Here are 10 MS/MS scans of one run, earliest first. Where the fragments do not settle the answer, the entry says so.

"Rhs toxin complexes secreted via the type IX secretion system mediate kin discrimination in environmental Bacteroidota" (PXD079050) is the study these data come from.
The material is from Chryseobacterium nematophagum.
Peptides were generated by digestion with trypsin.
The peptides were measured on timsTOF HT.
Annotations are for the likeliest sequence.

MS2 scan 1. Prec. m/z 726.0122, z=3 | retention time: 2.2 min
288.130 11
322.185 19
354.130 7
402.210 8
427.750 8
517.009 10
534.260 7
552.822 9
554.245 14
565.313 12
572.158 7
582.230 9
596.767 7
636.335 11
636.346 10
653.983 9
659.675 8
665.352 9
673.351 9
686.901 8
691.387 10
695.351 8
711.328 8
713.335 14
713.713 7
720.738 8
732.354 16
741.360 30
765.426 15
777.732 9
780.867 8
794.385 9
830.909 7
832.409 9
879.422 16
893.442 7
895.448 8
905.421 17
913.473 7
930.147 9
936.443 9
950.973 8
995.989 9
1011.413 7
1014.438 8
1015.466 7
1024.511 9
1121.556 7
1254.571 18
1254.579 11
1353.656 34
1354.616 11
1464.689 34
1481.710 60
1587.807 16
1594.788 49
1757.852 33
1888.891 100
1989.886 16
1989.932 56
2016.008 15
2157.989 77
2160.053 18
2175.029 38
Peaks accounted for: 322.185 (y2+ +FR), 565.313 (y4+ +KD), 636.346 (y5+ +A), 893.442 (y7+ +EQ), 1254.579 (y10+ +MTE), 1353.656 (y11+ +V), 1481.710 (y12+ +Q), 741.360 (y12++), 1594.788 (y13+ +I), 1757.852 (y14+ +Y), 879.422 (y14++), 1888.891 (y15+ +M), 1989.932 (y16+ +T), 288.130 (b2+ +WT), 582.230 (b4+ +MY), 1464.689 (y12-NH3+), 732.354 (y12-H2O++), 936.443 (y15-NH3++), 905.421 (b7-NH3+), 554.245 (a4+)
Interpretation: WTMYIQVMTEEQAKDFR, probability 99%
Mods: none
Mass error: +0.9 ppm
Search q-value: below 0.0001
Order not shown by the fragments: M8-E10, E11-Q12, K14-D15, F16-R17

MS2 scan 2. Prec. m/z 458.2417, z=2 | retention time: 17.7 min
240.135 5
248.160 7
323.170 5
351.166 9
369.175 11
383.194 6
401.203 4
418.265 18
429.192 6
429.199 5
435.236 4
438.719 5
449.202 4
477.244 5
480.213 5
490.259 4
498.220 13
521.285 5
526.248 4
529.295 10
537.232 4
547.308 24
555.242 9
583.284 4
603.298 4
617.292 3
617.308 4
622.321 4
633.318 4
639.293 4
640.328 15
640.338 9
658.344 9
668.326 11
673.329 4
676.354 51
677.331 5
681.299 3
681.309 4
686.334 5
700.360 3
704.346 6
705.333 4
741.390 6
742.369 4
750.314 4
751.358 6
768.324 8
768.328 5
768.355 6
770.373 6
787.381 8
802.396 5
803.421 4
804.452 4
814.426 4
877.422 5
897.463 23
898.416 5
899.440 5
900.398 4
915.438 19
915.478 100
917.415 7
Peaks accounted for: 248.160 (y2+ +TK), 418.265 (y4+ +GI), 547.308 (y5+ +E), 676.354 (y6+ +E), 804.452 (y7+ +K), 240.135 (b2+ +(pyro)-QK), 369.175 (b3+ +E), 498.220 (b4+ +E), 555.242 (b5+ +G), 668.326 (b6+ +I), 529.295 (y5-H2O+), 658.344 (y6-H2O+), 351.166 (b3-H2O+), 480.213 (b4-H2O+), 537.232 (b5-H2O+), 751.358 (b7-H2O+), 640.328 (a6+), 915.478 (prec+), 401.203 (internal-EGIT), 429.199 (internal-EEGI)
Interpretation: (pyro)-QKEEGITK, probability 99%
Mods: cyclisation to pyroglutamate on the N-terminus
Mass error: -2.3 ppm
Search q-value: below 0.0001
From protein: Aminomethyltransferase (gcvT, A0A3M7LE30)
Order not shown by the fragments: T7-K8

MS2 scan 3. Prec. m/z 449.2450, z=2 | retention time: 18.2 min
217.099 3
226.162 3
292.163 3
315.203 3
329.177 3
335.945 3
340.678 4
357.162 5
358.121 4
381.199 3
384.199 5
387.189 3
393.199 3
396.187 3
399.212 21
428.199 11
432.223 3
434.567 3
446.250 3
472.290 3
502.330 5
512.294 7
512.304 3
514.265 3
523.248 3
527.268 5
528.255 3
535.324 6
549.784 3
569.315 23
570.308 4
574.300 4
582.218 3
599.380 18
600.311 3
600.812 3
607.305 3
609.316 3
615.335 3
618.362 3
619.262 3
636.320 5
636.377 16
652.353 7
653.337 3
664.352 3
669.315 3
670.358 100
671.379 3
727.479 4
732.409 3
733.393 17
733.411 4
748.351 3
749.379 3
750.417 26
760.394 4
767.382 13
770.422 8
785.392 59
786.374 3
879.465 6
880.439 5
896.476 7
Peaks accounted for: 535.324 (y4+), 636.377 (y5+ +T), 750.417 (y6+ +N), 618.362 (y5-H2O+), 732.409 (y6-H2O+), 733.393 (y6-NH3+), 636.320 (b5-H2O+)
Interpretation: FNTYKPK, probability 90%
Mods: none
Mass error: -0.2 ppm
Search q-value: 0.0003
Order not shown by the fragments: Y4-K7

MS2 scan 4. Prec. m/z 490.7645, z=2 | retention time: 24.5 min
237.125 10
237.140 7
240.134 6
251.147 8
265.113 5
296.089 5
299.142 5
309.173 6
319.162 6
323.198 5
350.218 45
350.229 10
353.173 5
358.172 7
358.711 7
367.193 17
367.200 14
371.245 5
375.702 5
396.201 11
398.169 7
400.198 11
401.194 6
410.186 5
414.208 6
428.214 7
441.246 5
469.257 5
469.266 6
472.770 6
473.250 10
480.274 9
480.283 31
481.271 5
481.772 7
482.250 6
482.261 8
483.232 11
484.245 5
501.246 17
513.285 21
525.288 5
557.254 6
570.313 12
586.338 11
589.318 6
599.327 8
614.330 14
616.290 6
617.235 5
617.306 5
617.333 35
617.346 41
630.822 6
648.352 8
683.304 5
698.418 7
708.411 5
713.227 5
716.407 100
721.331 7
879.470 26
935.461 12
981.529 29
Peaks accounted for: 367.200 (y3+ +YGK), 480.283 (y4+ +L), 617.346 (y5+ +H), 309.173 (y5++), 716.407 (y6+ +V), 358.711 (y6++), 879.470 (y7+ +Y), 265.113 (b2+ +TY), 501.246 (b4+ +VH), 614.330 (b5+ +L), 483.232 (b4-H2O+), 237.125 (a2+), 473.250 (a4+), 586.338 (a5+), 482.250 (prec-NH3++), 350.218 (internal-VHL), 400.198 (internal-YVH), 513.285 (internal-YVHL)
Interpretation: TYVHLYGK, probability 99%
Mods: none
Mass error: +1.8 ppm
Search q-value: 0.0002
From protein: N5-carboxyaminoimidazole ribonucleotide synthase (purK, A0A3M7LAE3)
Order not shown by the fragments: Y6-K8

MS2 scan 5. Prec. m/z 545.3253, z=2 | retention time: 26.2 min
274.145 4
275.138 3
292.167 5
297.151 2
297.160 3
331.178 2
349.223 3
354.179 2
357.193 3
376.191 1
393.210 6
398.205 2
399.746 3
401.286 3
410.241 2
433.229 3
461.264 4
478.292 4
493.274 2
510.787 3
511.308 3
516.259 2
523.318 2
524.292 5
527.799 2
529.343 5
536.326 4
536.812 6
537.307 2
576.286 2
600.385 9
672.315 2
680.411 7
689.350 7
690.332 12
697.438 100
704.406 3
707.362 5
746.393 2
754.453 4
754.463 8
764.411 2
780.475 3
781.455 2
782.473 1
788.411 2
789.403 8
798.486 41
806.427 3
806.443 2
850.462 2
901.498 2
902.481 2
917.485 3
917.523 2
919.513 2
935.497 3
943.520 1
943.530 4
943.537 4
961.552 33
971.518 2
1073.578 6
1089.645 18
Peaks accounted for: 401.286 (y3+ +ILR), 529.343 (y4+ +Q), 600.385 (y5+ +A), 697.438 (y6+ +P), 349.223 (y6++), 798.486 (y7+ +T), 399.746 (y7++), 961.552 (y8+ +Y), 292.167 (b2+ +KY), 393.210 (b3+ +T), 680.411 (y6-NH3+), 780.475 (y7-H2O+), 781.455 (y7-NH3+), 943.537 (y8-H2O+), 275.138 (b2-NH3+), 376.191 (b3-NH3+), 536.326 (prec-H2O++), 536.812 (prec-NH3++), 1089.645 (prec+), 398.205 (internal-TPAQ), 410.241 (internal-PAQI)
Interpretation: KYTPAQILR, probability 99%
Mods: none
Mass error: +1.7 ppm
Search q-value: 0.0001
From protein: Outer membrane protein assembly factor BamA (bamA, A0A3M7TE86)
Order not shown by the fragments: I7-R9
Probably co-isolated: ATLVNDFRR, 2+, precursor 546.30. Ions: 478.292 (y3+), 707.362 (y5+), 806.427 (y6+), 917.485 (b8+), 919.513 (y7+)

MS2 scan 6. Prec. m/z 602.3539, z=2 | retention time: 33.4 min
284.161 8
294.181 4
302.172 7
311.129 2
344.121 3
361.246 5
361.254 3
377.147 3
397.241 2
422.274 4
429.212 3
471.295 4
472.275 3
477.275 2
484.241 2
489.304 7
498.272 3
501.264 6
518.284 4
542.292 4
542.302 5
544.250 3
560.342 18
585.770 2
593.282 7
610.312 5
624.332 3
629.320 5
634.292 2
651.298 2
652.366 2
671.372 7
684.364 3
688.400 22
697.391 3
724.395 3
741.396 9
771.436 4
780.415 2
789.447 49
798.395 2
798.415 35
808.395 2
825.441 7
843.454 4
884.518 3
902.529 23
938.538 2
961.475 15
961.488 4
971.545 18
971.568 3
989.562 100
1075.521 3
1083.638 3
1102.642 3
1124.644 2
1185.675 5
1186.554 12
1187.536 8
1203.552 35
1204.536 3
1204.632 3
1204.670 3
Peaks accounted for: 361.246 (y3+ +LTK), 489.304 (y4+ +Q), 560.342 (y5+ +A), 688.400 (y6+ +Q), 789.447 (y7+ +T), 902.529 (y8+ +L), 989.562 (y9+ +S), 1102.642 (y10+ +L), 302.172 (b3+ +TLS), 843.454 (b8+), 471.295 (y4-H2O+), 472.275 (y4-NH3+), 671.372 (y6-NH3+), 771.436 (y7-H2O+), 884.518 (y8-H2O+), 971.545 (y9-H2O+), 284.161 (b3-H2O+), 397.241 (b4-H2O+), 697.391 (b7-H2O+), 825.441 (b8-H2O+), 938.538 (b9-H2O+), 429.212 (internal-TQAQ)
Interpretation: TLSLTQAQLTK, probability 99%
Mods: none
Mass error: +5.1 ppm
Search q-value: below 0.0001
Order not shown by the fragments: L9-K11

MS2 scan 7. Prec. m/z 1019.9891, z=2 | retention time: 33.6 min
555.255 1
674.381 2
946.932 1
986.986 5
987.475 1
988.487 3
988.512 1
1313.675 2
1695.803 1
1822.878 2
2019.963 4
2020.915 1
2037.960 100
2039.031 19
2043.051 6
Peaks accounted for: 674.381 (y5+), 1695.803 (y14+), 946.932 (b16++)
Interpretation: LTEETPSPFM(ox)TDELREK, probability 60% or anything else, probability 40%

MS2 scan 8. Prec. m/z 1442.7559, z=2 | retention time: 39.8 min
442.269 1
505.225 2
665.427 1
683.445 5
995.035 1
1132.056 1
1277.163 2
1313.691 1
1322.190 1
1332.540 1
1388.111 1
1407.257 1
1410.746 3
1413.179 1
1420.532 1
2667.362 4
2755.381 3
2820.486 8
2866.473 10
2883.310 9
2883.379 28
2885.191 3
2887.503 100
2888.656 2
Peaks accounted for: 505.225 (y5+), 442.269 (b4+), 683.445 (b6+ +LK), 2667.362 (b24+), 665.427 (b6-H2O+), 1410.746 (prec-CH4SO++)
Interpretation: KAIELKPDM(ox)ANAHQNLVYTIIGDDAK, probability 60% or anything else, probability 40%

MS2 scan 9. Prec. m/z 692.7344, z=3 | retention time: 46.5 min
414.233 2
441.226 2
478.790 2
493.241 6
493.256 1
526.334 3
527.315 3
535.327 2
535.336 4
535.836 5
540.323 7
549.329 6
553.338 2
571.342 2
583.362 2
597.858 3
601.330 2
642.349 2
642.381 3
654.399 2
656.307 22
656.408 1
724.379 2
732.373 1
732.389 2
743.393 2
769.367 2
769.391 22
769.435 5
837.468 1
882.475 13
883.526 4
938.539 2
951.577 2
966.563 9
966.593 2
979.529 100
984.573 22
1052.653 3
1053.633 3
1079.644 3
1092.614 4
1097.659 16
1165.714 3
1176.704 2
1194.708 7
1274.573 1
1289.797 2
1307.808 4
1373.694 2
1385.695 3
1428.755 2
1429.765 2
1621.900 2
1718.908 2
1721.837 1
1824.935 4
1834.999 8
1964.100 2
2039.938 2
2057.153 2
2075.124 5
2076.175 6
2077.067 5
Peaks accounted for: 493.241 (y5+), 656.307 (y6+ +Y), 769.391 (y7+ +I), 882.475 (y8+ +L), 979.529 (y9+ +P), 1092.614 (y10+ +I), 1834.999 (y17+), 527.315 (b5+), 883.526 (b8+ +KDI), 984.573 (b9+ +T), 1097.659 (b10+ +I), 549.329 (b10++), 1194.708 (b11+ +P), 597.858 (b11++), 654.399 (b12++ +L), 966.563 (b9-H2O+), 1079.644 (b10-H2O+), 540.323 (b10-H2O++), 1176.704 (b11-H2O+), 2076.175 (prec+), 414.233 (internal-KDVA), 601.330 (internal-PLIYGG)
Interpretation: IKDVAKDITIPLIYGGMTK, probability 99%
Mods: none
Mass error: +5.4 ppm
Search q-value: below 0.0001
From protein: Polyisoprenoid-binding protein (D1632_16935, A0A3M7L5X8)
Order not shown by the fragments: I1-K2, D3-A5, K6-I8, G15-K19

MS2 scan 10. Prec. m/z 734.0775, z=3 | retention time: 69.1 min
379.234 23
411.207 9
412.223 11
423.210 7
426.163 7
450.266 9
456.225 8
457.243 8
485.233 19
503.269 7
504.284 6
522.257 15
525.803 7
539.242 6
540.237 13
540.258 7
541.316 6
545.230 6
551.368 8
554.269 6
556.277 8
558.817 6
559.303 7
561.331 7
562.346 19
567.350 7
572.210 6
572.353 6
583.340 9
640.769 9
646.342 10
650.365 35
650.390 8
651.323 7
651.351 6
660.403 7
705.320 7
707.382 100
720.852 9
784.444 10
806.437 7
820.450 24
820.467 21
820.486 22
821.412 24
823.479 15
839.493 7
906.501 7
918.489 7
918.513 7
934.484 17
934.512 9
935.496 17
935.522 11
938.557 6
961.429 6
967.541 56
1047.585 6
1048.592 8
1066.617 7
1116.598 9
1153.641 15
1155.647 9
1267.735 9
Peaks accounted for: 650.365 (y5+), 707.382 (y6+ +G), 820.467 (y7+ +I), 967.541 (y8+ +F), 1066.617 (y9+ +V), 1153.641 (y10+ +S), 485.233 (b5+), 556.277 (b6+ +A), 821.412 (b9+ +PPA), 934.512 (b10+ +I), 1047.585 (b11+ +I), 1048.592 (y9-H2O+), 539.242 (b6-NH3+), 1116.598 (b12-H2O+), 457.243 (a5+), 379.234 (internal-PPAI)
Interpretation: LGANEAPPAIISVFIGSQLFR, probability 99%
Mods: none
Mass error: +2.5 ppm
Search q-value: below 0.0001
Order not shown by the fragments: L1-E5, P7-A9, S17-R21